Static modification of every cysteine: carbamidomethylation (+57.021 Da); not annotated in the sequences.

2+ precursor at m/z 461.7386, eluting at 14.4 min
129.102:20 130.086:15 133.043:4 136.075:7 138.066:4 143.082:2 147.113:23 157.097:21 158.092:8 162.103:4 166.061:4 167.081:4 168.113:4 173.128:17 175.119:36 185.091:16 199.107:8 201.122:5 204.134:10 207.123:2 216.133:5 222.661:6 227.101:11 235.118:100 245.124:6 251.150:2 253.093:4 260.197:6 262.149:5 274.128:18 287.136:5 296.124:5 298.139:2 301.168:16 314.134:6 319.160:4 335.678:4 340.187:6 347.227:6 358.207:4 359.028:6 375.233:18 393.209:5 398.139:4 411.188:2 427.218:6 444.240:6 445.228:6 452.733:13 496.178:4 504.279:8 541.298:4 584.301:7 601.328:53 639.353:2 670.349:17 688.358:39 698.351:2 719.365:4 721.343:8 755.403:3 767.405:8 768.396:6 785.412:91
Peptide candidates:
* HPSPELSR 0.60
* HPSPEISR 0.40
Mass alone cannot separate the I and L versions.
Precursor neutral mass: 921.463 Da
Peak labels, assuming the first: 175.119 y1, 262.149 y2, 375.233 y3, 504.279 y4, 601.328 y5, 301.168 y5^2, 688.358 y6, 785.412 y7, 393.209 y7^2, 235.118 b2, 158.092 y1-17, 245.124 y2-17, 358.207 y3-17, 584.301 y5-17, 670.349 y6-18, 335.678 y6-18^2, 767.405 y7-18, 207.123 a2, 452.733 precursor-18^2, 157.097 internal-PS-28, 167.081 internal-PS-18, 173.128 internal-LS-28, 185.091 internal-PS, 199.107 internal-PE-28, 201.122 internal-LS, 227.101 internal-PE, 296.124 internal-SPE-18, 314.134 internal-SPE, 340.187 internal-PEL, 411.188 internal-PSPE, 427.218 internal-SPEL

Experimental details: The sample was prepared from Mus musculus. Recorded for this sample: material: male germ cells; fraction: fraction 1. Cleavage enzyme: trypsin. Spectra were recorded on Q Exactive HF using HCD fragmentation.